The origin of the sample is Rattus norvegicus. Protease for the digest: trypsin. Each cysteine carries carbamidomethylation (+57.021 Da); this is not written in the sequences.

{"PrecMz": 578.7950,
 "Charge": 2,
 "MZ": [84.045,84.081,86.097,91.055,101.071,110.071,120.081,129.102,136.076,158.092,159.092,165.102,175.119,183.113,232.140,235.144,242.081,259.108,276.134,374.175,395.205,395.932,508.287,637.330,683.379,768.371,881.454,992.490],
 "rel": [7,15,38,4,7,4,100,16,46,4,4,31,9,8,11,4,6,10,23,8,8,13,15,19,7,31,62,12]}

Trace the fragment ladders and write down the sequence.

The precursor appears at m/z 578.7950 with charge 2+; its neutral mass is 1155.575 Da.

With water plus a proton (19.018) as the starting point, the y ladder from the C-terminus reads:
y1 175.119: +156.101 = R
y2 232.140: +57.021 = G
y3 395.205: +163.065 = Y
y4 508.287: +113.082 = L/I
y5 637.330: +129.043 = E
y6 768.371: +131.041 = M
y7 881.454: +113.083 = L/I
The whole peptide (MH+) lies 275.13 above the last y ion, matching possibly F + Q, or K + M(+15.99) (order not shown)

What the steps support is [275.13 Da]LMELYGR; they leave the rest open. Read L as L or I.

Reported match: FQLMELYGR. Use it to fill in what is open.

- FQ: calculated 275.127, observed 275.13
Whole peptide: calculated 1155.575 Da, measured 1155.575.

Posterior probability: 0.99
Labelled peaks:
84.045 Imm-E-H2O
86.097 Imm-L/I
101.071 Imm-Q
120.081 Imm-F
136.076 Imm-Y
158.092 y1-NH3+
175.119 y1+
232.140 y2+
259.108 b2-NH3+
276.134 b2+
374.175 internal-LME
395.205 y3+
508.287 y4+
637.330 y5+
768.371 y6+
881.454 y7+
992.490 y8-NH3+